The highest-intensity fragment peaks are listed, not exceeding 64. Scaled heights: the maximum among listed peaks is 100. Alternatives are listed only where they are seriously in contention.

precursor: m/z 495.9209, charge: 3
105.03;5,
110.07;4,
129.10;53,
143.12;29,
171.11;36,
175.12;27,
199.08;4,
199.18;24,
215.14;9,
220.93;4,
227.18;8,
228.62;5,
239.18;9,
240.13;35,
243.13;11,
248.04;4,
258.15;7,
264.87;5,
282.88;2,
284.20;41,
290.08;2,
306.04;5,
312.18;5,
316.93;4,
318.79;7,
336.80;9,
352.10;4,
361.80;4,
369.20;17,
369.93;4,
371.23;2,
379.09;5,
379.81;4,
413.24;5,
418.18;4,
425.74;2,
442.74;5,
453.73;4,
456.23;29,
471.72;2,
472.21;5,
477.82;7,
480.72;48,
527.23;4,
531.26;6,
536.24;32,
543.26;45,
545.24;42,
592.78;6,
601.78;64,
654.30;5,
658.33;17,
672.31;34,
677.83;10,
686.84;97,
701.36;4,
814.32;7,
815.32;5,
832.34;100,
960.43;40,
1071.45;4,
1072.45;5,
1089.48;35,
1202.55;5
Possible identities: {"LGLIEKC[Carbamidomethyl]ESSGHR": "99%"}
PTMs: carbamidomethylation on C7 | Theoretical neutral mass: 1484.7406 Da | Share of listed intensity explained: 85% | Cleavages seen: 12 of 12 | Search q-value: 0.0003 | Order not fixed by the main ion series: none
Peak annotations: y7 at 832.34 | y12^2 at 686.84 | y10^2 at 601.78 | y8^2 at 480.72 | y5 at 543.26 | y9^2 at 545.24 | b3 at 284.20 | y8 at 960.43 | b2 at 171.11 | internal EK-H2O at 240.13 | y9 at 1089.48 | y6 at 672.31 | y9-H2O^2 at 536.24 | a2 at 143.12 | y4 at 456.23 | y1 at 175.12 | internal LI-CO at 199.18 | y11^2 at 658.33 | y3 at 369.20 | internal IE at 243.13 | y12-H2O^2 at 677.83 | internal IE-CO at 215.14 | internal LI at 227.18 | internal EK at 258.15 | y7-H2O at 814.32 | y10-H2O^2 at 592.78 | internal IEKC[Carbamidomethyl] at 531.26 | y7-NH3 at 815.32 | y6-H2O at 654.30 | y9-NH3 at 1072.45 | internal GLIE at 413.24 | y8-NH3^2 at 472.21 | y2 at 312.18 | y10 at 1202.55 | y4^2 at 228.62 | internal EKC[Carbamidomethyl] at 418.18 | imm H at 110.07 | internal IEK at 371.23 | internal C[Carbamidomethyl]E at 290.08 | y8-H2O^2 at 471.72

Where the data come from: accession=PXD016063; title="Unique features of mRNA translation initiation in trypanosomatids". The study's record names Leishmania tarentolae and Trypanosoma cruzi strain CL Brener. The protease used was trypsin. The spectra were recorded on Q Exactive.